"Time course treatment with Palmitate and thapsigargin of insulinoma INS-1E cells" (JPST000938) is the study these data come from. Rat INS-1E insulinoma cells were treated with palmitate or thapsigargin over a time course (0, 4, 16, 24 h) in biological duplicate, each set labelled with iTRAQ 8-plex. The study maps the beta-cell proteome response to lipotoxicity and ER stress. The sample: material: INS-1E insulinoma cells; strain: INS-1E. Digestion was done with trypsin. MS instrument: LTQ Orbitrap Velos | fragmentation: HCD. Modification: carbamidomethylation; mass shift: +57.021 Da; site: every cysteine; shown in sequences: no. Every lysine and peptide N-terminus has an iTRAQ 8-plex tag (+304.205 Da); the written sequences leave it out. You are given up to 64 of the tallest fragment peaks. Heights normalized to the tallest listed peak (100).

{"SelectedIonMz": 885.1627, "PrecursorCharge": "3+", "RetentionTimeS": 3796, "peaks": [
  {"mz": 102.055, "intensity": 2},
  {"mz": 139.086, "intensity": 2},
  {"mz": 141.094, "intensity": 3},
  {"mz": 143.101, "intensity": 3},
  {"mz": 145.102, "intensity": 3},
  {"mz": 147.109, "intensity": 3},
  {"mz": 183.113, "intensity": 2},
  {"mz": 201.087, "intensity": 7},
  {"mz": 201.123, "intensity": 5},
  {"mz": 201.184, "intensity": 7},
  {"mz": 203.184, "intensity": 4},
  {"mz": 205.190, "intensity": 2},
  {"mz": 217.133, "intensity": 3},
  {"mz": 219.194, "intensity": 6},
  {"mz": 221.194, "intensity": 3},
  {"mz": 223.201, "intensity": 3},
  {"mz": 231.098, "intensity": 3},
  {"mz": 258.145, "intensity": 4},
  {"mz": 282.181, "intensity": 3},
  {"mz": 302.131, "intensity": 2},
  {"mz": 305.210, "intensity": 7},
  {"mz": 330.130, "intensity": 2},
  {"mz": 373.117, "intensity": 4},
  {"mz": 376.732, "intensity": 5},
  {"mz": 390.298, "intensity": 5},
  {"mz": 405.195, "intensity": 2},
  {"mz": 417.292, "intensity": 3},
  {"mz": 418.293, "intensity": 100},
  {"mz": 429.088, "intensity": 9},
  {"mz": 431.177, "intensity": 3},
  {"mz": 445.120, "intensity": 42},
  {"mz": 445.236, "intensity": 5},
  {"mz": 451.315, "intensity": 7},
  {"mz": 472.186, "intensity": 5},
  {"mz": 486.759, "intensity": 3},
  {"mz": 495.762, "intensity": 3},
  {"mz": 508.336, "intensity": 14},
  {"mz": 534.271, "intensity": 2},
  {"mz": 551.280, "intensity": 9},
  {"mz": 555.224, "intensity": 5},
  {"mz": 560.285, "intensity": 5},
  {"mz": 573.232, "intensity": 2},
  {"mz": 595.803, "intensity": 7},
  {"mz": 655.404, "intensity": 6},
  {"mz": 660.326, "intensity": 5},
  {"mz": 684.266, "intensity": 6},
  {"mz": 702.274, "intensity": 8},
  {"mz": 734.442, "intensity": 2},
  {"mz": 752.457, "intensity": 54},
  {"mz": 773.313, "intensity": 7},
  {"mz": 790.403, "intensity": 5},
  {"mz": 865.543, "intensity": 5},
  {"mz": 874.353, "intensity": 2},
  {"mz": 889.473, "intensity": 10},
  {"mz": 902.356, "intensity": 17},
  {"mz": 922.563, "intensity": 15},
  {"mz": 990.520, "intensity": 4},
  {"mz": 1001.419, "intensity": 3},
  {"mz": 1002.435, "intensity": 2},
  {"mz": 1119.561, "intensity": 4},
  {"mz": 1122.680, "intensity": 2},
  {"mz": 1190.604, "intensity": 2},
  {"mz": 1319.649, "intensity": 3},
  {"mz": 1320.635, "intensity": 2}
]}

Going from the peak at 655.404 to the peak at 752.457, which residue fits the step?
Delta = 97.053; match: proline (P) (residue mass 97.053).

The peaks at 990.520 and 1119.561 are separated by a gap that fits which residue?
Taking the difference yields 129.041, in agreement with glutamate (E), residue mass 129.043.

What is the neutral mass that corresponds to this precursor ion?
The calculation (m/z − 1.00728) × 3 returns 2652.466 Da.

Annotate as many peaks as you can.
451.32 y1 +K
508.34 y2 +G
655.40 y3 +F
752.46 y4 +P
376.73 y4++
865.54 y5 +L
922.56 y6 +G
1122.68 y8 +SL
418.29 b1 +I
790.40 b4 +PCD
889.47 b5 +V
990.52 b6 +T
1119.56 b7 +E
1190.60 b8 +A
1319.65 b9 +E
734.44 y4-H2O
390.30 a1
183.11 internal VT-H2O
201.09 internal EA
201.12 internal VT
231.10 internal TE
258.15 internal SLG
302.13 internal TEA
330.13 internal EAE
373.12 internal PCD
431.18 internal TEAE
472.19 internal PCDV
573.23 internal PCDVT
702.27 internal PCDVTE
102.06 imm(E)
305.21 whole tag
1320.64 b9 13C

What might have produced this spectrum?
IPCDVTEAEVISLGLPFGK
Certainty: 99%